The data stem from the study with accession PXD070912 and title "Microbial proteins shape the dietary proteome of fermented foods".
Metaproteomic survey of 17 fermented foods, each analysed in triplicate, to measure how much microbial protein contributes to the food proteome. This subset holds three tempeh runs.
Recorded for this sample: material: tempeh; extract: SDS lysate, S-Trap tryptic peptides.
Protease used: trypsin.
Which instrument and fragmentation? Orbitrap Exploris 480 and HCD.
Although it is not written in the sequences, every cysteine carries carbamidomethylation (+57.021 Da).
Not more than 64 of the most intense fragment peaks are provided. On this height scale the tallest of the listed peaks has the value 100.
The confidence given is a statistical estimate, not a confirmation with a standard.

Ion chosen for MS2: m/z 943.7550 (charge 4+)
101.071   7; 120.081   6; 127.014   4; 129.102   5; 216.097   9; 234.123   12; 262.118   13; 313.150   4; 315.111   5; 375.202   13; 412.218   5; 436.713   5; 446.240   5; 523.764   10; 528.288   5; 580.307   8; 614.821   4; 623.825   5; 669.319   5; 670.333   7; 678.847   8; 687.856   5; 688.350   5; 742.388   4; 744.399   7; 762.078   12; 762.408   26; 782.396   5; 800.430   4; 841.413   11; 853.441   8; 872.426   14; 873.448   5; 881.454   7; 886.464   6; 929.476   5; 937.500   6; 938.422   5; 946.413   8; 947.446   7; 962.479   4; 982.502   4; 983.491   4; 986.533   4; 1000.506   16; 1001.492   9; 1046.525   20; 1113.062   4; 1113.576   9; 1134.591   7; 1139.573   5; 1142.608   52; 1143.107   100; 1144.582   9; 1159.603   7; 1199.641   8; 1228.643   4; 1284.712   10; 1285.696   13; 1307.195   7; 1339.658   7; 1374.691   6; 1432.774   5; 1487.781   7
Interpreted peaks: 1285.696 = y(12); 1432.774 = y(13) +F; 937.500 = y(17) 2+; 1143.107 = y(21) 2+; 762.408 = y(21) 3+; 1199.641 = y(22) 2+ +I; 1307.195 = y(24) 2+ +SQ; 262.118 = b(2) +NF; 375.202 = b(3) +L; 446.240 = b(4) +A; 947.446 = b(9); 1046.525 = b(10) +V; 523.764 = b(10) 2+; 1159.603 = b(11) +I; 580.307 = b(11) 2+; 623.825 = b(12) 2+ +S; 1374.691 = b(13) +Q; 687.856 = b(13) 2+; 1487.781 = b(14) +I; 744.399 = b(14) 2+; 129.102 = y(1)-H2O; 800.430 = y(15)-NH3 2+; 1134.591 = y(21)-NH3 2+; 1228.643 = b(12)-H2O; 614.821 = b(12)-H2O 2+; 678.847 = b(13)-H2O 2+; 234.123 = a(2); 216.097 = int SQ; 313.150 = int PSQ; 412.218 = int PSQV; 669.319 = int PSQVQE; 101.071 = Q immonium; 120.081 = F immonium
Sequences that fit:
  NFLAGSKDNVISQIPSQVQELAFPGSAKDIEN(+0.98)LIK (0.80)